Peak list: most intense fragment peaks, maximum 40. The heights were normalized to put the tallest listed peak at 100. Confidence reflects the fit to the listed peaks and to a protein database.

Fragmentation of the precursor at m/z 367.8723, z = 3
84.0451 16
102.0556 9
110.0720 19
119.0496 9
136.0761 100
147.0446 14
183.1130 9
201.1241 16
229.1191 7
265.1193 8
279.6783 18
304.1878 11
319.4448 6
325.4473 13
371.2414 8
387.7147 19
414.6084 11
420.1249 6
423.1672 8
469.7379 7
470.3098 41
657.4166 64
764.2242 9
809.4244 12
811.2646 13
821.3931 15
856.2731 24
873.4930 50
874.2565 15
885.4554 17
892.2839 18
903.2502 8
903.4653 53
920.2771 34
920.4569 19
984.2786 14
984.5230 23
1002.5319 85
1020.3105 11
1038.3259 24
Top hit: VETDQRVRV
Confidence: 95%
PTMs: none
Molecular formula: C45H80N16O16
Monoisotopic mass: 1100.5938 Da
Cleavages seen: 4 of 8
Organism: Homo sapiens
Neutral mass: 1100.595 Da
Order not shown by the fragments: T3-D4, Q5-R8
Ion assignments:
84.0451	immonium E-H2O
102.0556	immonium E
201.1241	a2
229.1191	b2
657.4166	y5
873.4930	y7
984.5230	b8
1002.5319	y8

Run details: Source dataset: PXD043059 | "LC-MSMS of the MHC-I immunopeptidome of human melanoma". The sample was taken from Homo sapiens. The study maps the MHC class I immunopeptidome of human melanoma to identify tumor antigens for immunotherapy. HLA class I-bound peptides were immunopurified and sequenced by LC-MS/MS, and the peptides were identified against sample-specific databases built from RNA-sequencing. The deposited runs come from several melanoma samples (cell lines or tumor tissues), each injected once or twice, with no treatment groups. Sample conditions: extract: MHC class I immunoprecipitated peptides. Digestion protocol: none (no protease). The data come from orbitrap.